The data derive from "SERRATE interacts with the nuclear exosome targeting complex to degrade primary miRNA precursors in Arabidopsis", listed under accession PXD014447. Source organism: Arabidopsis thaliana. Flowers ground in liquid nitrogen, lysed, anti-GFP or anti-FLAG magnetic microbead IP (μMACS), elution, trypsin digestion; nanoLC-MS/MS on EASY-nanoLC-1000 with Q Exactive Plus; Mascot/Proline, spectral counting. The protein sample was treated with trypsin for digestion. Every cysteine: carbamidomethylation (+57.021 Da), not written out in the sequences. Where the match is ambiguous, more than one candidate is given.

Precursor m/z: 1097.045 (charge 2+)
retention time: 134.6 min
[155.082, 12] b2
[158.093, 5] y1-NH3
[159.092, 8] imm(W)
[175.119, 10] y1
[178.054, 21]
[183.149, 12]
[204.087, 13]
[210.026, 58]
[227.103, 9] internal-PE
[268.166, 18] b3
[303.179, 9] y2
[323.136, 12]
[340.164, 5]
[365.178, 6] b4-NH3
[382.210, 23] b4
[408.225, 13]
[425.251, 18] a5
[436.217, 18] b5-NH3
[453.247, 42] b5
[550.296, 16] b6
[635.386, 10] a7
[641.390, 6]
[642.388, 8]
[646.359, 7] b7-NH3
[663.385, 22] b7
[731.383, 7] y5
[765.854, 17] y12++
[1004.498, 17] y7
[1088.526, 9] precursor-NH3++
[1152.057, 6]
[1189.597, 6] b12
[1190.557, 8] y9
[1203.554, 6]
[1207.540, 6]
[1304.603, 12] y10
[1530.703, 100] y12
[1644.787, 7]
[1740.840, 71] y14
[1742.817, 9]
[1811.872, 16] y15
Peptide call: PGINAPIPENADSWLWEQR, 0.99
Mods: none
Chemical formula: C99H145N27O30
Share of listed intensity explained: 73%
Backbone bonds with an ion: 12 of 18
Order not shown by the fragments: P1-G2, P8-E9, A11-D12, S13-W14, L15-E17